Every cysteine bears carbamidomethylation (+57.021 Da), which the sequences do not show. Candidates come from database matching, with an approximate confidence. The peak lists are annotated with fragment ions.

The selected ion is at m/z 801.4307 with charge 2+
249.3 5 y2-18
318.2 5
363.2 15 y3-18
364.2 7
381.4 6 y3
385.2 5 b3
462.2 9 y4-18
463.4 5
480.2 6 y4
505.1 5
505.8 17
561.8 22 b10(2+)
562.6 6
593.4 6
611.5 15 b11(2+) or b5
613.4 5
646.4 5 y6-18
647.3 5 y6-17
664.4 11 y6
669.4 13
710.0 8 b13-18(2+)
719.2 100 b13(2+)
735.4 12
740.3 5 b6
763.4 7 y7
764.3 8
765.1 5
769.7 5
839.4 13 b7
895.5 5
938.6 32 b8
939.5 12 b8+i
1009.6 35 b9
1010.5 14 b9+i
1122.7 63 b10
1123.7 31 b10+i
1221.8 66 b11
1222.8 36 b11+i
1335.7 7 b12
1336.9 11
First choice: DLRPEEVVALVNTF
How sure: 99%
Competing matches: -
Modifications: none; Theoretical neutral mass: 1600.8461 Da; Backbone bonds with an ion: 9 of 13; Protein match: ERO1-like protein 1 (ero11, O74401); Measured neutral mass: 1600.847 Da; Order taken from the database: D1-R3, P4-E6

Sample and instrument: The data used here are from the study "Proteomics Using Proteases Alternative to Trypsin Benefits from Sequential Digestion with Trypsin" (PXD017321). The sample derives from Schizosaccharomyces pombe OY26. Setup: LTQ Orbitrap Elite, CID. Expect fragment mass errors of up to 0.5 m/z.